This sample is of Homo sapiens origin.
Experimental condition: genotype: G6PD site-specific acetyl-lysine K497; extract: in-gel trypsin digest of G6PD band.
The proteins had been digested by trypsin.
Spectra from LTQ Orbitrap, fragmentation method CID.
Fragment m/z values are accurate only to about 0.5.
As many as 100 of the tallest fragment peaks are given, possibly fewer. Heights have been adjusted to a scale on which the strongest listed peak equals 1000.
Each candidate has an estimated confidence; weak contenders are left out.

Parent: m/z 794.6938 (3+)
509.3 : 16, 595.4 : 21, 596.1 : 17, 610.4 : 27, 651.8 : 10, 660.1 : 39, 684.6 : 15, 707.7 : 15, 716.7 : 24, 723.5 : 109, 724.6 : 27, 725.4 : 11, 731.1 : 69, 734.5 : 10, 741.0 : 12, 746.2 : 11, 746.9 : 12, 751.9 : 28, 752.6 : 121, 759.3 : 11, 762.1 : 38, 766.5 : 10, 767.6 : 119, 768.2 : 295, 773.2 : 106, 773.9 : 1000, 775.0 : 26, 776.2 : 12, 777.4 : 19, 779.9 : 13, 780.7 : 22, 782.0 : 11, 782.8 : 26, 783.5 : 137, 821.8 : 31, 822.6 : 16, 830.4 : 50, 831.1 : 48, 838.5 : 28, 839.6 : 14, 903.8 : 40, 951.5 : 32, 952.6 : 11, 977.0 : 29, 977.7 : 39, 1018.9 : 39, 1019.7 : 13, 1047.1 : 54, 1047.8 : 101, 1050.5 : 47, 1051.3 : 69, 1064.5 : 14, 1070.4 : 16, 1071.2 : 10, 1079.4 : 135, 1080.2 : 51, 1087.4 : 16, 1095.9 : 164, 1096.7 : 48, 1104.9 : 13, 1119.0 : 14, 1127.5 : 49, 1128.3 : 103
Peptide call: KPGM(ox)FFNPEESELDLTYGNR and a sodium ion in place of a proton (+21.982 Da), position not fixed by the fragments (confidence 0.50) / KP(ox)GMFFNPEESELDLTYGNR and a sodium ion in place of a proton (+21.982 Da), position not fixed by the fragments (confidence 0.35) / KPGMFFNP(ox)EESELDLTYGNR + a sodium ion in place of a proton (+21.982 Da) (site open) (confidence 0.05)
Taxon: Homo sapiens; Measured neutral mass: 2381.060 Da
Peak labels, taking the likeliest candidate: 610.4 (y_5), 723.5 (y_6), 773.2 (y_13++ or b_13++), 951.5 (y_8), 952.6 (y_8 isotope), 977.0 (y_16++), 1018.9 (b_17++), 1047.8 (b_18++), 1050.5 (y_17++), 1079.4 (y_18++), 1095.9 (b_19-H2O++ or b_19-NH3++), 1127.5 (y_19++)